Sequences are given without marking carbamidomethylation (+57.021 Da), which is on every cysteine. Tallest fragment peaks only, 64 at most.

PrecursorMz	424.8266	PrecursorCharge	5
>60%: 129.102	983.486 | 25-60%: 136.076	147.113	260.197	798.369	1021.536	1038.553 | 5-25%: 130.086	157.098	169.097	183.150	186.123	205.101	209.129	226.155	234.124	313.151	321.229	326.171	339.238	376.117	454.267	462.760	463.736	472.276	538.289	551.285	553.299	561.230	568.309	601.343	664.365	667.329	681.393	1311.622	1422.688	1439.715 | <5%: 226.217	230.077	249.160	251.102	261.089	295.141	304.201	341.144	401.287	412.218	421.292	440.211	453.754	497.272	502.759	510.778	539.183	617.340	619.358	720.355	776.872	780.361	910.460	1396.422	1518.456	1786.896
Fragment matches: 147.11 [y1], 260.20 [y2], 538.29 [y4], 667.33 [y5], 798.37 [y6], 463.74 [y7(2+)], 983.49 [y8], 1311.62 [y11], 1439.72 [y12], 226.16 [b2], 339.24 [b3], 454.27 [b4], 568.31 [b5], 681.39 [b6], 462.76 [b8(2+)], 1038.55 [b9], 129.10 [y1-18], 130.09 [y1-17], 780.36 [y6-18], 1422.69 [y12-17], 209.13 [b2-17], 321.23 [b3-18], 551.29 [b5-17], 664.37 [b6-17], 453.75 [b8-18(2+)], 1021.54 [b9-17], 510.78 [b9-18(2+)], 157.10 [internal VG], 186.12 [internal GK], 230.08 [internal DN], 261.09 [internal ME], 326.17 [internal PLD], 376.12 [internal MED], 440.21 [internal PLDN], 539.18 [internal MEDY], 553.30 [internal PLDNI], 136.08 [imm(Y)]
Rank 1: KPLDNIKDNVGKMEDYIK
ID confidence: 99%
Other candidates: nothing close
Calculated monoisotopic mass: 2119.0983 Da; Intensity explained: 83%; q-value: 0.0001; From protein: Merozoite surface protein 1 (MSP1, Q8I0U8); Location: 241-258; Species: Plasmodium falciparum; Neutral mass: 2119.097 Da; Order not fixed by the main ion series: K1-P2, D15-Y16

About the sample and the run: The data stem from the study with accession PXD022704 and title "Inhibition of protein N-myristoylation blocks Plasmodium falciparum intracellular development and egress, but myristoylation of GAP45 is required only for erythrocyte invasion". In terms of species, the sample is from Plasmodium falciparum 3D7. Sample conditions: strain: 3D7; material: schizont-stage parasites (saponin-lysed infected erythrocytes); treatment: vehicle (DMSO); time: 11 hours labelling, 34 to 45 hours post-invasion; medium: RPMI 1640 with Albumax II; extract: YnMyr-labelled proteins, neutravidin enriched. Proteins were proteolysed with trypsin. The experiment used Q Exactive as its mass spectrometer.